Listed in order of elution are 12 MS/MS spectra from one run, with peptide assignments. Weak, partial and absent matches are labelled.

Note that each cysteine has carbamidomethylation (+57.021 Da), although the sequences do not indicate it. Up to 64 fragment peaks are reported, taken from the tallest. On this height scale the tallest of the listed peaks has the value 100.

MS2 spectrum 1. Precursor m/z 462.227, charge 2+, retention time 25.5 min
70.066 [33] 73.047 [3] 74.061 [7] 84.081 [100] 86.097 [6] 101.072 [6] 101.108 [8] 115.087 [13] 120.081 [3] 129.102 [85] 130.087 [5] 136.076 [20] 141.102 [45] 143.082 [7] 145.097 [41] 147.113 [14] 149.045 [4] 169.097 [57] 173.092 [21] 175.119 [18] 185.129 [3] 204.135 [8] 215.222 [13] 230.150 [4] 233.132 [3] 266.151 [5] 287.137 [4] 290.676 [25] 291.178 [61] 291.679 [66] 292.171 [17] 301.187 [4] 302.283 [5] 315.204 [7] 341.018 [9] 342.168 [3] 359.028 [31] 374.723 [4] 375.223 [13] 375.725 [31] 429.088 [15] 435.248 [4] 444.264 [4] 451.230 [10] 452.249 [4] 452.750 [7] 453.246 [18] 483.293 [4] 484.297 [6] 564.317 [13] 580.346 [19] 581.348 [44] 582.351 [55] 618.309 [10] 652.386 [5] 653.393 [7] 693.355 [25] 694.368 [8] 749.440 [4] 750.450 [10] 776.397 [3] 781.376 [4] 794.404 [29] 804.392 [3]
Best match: TEELEFR - leaning; alternatively AAYGEDAVK - doubtful
Assignments (top candidate):
a1: 74.061
immonium L/I: 86.097
immonium F: 120.081
y1: 175.119
y3: 451.230
y4: 564.317
y5: 693.355
y6-H2O: 804.392

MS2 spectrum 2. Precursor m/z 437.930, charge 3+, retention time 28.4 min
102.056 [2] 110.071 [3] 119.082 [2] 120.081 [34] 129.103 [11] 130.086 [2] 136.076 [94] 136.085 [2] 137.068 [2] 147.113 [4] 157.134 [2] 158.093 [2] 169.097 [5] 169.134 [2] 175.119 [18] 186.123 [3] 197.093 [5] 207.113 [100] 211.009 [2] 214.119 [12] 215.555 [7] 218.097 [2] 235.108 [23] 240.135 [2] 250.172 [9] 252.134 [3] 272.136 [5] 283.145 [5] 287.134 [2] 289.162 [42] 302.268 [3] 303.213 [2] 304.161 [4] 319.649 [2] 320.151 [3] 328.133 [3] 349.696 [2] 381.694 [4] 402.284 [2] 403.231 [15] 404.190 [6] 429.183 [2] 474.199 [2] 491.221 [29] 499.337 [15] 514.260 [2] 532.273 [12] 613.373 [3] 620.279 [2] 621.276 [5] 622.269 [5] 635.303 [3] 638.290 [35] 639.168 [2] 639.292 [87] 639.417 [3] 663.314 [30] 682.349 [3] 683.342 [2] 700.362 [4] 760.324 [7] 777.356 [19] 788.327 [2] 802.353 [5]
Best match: EAIRETIPVKR - fairly confident
Backbone bonds with an ion: 5 of 10
Assignments:
a1: 102.056
y1-NH3: 158.093
y1: 175.119
y4++: 250.172
y2: 303.213
y3: 402.284
y4: 499.337
b6-H2O: 682.349
b6-NH3: 683.342
b6: 700.362
Another precursor seems to contribute: VNMEVER (2+), giving b2 214.119, y2 304.161, y3 403.231, y4 532.273, y5 663.314, y6 777.356

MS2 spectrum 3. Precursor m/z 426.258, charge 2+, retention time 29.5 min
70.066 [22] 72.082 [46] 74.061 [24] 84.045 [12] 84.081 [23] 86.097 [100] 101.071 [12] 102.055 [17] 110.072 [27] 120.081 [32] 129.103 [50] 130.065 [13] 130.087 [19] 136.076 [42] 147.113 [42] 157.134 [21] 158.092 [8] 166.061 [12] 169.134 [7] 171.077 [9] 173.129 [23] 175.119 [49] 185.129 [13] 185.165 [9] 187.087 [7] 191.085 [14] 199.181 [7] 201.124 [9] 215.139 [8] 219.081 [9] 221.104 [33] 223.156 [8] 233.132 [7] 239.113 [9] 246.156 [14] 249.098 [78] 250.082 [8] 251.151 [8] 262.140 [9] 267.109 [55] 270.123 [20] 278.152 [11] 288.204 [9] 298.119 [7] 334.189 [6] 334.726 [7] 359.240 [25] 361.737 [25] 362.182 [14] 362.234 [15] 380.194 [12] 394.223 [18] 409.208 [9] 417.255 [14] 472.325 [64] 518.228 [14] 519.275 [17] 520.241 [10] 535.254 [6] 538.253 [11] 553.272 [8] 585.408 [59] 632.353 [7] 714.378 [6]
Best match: EHLALIR - fairly confident
Backbone bonds with an ion: 5 of 6
Assignments:
immonium E-H2O: 84.045
immonium L/I: 86.097
a1: 102.055
immonium H: 110.072
int LA-CO: 157.134
y1-NH3: 158.092
y1: 175.119
int LA: 185.129
int HL-CO: 223.156
a2: 239.113
b2-H2O: 249.098
int HL: 251.151
b2: 267.109
y2: 288.204
y6++: 361.737
b3-H2O: 362.182
b3: 380.194
prec-H2O++: 417.255
y4: 472.325
y5: 585.408

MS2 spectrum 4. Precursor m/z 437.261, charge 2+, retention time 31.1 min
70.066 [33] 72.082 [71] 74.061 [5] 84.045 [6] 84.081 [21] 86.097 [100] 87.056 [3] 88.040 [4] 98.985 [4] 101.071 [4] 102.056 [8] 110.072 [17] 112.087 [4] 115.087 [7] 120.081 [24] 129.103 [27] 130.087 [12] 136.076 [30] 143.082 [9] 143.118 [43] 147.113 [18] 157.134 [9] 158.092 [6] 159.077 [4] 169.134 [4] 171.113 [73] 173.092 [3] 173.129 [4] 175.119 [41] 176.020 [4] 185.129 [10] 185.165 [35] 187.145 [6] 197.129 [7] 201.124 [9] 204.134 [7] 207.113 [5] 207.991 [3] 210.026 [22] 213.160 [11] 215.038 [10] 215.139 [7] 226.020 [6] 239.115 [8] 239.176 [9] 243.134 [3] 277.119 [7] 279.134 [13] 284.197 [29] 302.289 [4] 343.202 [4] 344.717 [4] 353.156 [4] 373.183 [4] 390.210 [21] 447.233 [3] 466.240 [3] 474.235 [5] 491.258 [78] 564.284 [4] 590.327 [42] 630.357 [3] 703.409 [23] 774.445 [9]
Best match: unknown

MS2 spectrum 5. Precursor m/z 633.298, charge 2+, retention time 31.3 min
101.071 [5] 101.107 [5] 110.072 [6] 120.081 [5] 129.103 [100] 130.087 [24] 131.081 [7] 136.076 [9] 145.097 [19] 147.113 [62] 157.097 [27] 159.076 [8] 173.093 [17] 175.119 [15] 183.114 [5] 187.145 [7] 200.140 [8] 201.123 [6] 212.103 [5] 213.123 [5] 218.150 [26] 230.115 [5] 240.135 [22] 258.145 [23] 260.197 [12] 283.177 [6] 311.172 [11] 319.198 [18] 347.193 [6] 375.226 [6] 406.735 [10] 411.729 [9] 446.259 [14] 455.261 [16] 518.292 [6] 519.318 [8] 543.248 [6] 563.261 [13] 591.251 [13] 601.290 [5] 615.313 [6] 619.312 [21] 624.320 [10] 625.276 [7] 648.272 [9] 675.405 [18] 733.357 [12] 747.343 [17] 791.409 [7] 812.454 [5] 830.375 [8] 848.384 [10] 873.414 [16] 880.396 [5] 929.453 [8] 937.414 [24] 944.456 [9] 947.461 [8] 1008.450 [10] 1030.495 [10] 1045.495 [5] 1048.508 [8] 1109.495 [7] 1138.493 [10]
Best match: GVTAGM(+15.99)NPM(+15.99)DLK - confident
Backbone bonds with an ion: 9 of 11
Assignments:
immonium K: 101.107
a2: 129.103
y1-NH3: 130.087
int TA-CO: 145.097
y1: 147.113
b2: 157.097
int TA: 173.093
int VT-H2O: 183.114
int VT: 201.123
int NP: 212.103
int TAG: 230.115
b3-H2O: 240.135
b3: 258.145
y2: 260.197
b4-H2O: 311.172
y3: 375.226
y5: 619.312
y6: 733.357
y8-CH4SO: 873.414
y7: 880.396
y8: 937.414
y9-CH4SO: 944.456
y9: 1008.450
y10-CH4SO: 1045.495
y10: 1109.495

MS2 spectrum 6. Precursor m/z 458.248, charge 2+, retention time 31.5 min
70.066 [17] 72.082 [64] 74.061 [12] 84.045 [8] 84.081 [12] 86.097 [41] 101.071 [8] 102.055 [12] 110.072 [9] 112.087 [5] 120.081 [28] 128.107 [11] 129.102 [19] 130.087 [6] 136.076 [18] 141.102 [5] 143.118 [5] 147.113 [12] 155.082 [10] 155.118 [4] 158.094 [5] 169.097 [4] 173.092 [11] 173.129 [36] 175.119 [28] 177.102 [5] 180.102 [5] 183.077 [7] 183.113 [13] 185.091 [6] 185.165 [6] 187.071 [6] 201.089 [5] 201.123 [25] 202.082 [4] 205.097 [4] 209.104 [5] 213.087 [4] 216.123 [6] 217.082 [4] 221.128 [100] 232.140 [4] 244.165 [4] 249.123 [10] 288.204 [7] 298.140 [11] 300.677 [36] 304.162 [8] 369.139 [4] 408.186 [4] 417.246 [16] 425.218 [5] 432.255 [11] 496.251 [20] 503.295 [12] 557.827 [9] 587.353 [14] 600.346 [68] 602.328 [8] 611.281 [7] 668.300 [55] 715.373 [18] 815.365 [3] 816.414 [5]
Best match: VTDPASIGR - fairly confident
Backbone bonds with an ion: 7 of 8
Assignments:
immonium P: 70.066
immonium V: 72.082
immonium T: 74.061
immonium L/I: 86.097
immonium R-NH3: 112.087
int PA-CO: 141.102
y1-NH3: 158.094
int PA: 169.097
a2: 173.129
y1: 175.119
b2-H2O: 183.113
int DP-CO: 185.091
b2: 201.123
int DP: 213.087
int TD: 217.082
y2: 232.140
b3-H2O: 298.140
y6++: 300.677
y4: 432.255
y5: 503.295
y6: 600.346
y7: 715.373
y8: 816.414
Another precursor seems to contribute: TFGDAYSR (2+), giving b2 249.123, y4 496.251, y5 611.281, y6 668.300, y7 815.365

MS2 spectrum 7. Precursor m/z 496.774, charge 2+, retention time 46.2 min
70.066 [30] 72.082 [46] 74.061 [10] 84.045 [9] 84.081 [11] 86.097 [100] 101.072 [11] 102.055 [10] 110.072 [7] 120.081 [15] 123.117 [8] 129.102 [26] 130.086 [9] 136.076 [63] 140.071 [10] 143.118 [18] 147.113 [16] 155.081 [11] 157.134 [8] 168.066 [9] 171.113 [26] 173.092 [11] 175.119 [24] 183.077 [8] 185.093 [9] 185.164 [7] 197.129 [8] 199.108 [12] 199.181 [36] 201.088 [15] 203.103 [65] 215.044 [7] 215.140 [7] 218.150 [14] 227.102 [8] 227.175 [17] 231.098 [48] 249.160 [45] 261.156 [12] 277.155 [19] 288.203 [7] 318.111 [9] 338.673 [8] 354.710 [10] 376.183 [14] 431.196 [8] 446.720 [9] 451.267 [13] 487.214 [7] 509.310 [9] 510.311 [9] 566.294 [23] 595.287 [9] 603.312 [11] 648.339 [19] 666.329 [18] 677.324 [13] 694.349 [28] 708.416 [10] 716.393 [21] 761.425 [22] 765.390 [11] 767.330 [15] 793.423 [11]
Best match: unknown

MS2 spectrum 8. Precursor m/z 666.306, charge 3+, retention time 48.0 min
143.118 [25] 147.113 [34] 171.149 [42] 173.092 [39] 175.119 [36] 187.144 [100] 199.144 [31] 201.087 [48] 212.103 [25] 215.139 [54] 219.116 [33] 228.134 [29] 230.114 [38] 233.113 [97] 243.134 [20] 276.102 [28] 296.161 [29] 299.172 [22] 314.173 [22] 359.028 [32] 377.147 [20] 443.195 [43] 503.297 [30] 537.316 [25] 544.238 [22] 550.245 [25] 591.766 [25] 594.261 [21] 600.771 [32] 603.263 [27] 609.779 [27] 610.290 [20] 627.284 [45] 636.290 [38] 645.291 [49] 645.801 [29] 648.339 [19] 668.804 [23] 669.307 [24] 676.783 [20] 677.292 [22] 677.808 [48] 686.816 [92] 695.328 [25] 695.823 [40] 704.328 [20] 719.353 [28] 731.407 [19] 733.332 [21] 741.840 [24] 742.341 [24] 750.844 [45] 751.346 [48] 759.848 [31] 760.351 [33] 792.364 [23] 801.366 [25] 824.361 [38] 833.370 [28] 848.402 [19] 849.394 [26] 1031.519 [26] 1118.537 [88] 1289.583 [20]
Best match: (+42.01)-MTRTIDYGNLM(+15.99)HEAMR - doubtful
Assignments:
y1: 175.119
b5-H2O++: 314.173
b11-H2O++: 668.804
b11-NH3++: 669.307
y11++: 676.783
b11++: 677.808
y12++: 733.332
b6-H2O: 742.341
b6: 760.351

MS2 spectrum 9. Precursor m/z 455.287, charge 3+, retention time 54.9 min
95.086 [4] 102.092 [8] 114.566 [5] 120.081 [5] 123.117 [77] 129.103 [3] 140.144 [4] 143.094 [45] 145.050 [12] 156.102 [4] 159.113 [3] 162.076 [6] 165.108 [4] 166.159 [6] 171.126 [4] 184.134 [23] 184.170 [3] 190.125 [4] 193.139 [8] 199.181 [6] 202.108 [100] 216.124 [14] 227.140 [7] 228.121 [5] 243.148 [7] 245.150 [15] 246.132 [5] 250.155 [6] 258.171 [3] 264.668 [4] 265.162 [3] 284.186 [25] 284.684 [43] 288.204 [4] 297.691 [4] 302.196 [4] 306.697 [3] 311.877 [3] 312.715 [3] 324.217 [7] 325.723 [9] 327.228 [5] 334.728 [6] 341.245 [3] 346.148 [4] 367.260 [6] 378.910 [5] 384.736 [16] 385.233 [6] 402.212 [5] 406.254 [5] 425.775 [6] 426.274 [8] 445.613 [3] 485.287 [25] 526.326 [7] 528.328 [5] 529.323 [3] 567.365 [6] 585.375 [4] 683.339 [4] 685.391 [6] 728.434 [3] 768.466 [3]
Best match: unassigned

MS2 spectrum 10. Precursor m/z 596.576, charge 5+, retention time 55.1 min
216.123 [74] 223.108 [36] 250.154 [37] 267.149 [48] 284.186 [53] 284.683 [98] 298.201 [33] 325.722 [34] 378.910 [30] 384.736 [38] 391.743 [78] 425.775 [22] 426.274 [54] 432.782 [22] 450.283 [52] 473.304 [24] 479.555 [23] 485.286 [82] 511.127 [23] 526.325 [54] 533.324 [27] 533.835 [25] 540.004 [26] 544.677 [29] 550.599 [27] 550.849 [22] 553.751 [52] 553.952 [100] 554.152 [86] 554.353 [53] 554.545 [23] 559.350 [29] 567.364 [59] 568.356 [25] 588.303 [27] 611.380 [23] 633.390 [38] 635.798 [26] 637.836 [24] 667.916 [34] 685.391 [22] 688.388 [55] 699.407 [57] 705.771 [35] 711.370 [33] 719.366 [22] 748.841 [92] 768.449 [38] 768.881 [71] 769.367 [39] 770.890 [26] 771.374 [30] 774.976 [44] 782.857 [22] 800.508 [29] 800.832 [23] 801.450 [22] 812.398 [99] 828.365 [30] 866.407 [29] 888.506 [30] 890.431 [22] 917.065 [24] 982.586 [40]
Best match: no reliable match

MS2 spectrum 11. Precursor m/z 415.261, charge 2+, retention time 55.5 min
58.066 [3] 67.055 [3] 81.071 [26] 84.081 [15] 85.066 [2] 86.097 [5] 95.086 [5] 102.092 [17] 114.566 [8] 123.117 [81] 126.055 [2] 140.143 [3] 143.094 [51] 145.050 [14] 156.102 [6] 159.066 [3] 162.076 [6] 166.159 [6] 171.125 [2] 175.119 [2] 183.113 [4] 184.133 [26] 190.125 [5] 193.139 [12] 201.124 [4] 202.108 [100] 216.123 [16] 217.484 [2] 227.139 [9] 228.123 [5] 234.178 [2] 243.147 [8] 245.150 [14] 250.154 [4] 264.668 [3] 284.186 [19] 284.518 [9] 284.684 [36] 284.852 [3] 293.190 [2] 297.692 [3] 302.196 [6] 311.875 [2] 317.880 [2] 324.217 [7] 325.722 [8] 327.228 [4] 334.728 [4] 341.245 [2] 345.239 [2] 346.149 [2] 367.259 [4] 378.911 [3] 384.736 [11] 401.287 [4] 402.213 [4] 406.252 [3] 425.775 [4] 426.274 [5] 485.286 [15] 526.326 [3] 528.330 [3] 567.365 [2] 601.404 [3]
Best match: none found

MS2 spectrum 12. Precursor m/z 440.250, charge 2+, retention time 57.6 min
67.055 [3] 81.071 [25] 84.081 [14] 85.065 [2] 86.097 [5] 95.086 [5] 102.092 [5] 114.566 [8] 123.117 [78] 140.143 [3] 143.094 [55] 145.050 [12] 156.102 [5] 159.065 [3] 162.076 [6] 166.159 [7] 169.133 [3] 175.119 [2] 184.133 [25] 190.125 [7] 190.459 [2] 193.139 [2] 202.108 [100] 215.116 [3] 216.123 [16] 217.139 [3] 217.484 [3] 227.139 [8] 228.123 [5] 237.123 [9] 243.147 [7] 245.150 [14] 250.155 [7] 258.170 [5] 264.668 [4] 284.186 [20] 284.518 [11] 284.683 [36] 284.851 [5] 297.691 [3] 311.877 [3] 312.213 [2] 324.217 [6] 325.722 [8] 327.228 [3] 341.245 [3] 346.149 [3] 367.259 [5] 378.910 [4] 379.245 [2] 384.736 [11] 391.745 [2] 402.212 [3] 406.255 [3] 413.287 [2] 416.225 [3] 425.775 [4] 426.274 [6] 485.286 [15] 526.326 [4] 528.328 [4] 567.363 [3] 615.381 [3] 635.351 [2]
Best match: no reliable match

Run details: Enzyme used for proteolysis: trypsin. Instrument and fragmentation method: Q Exactive HF-X, HCD.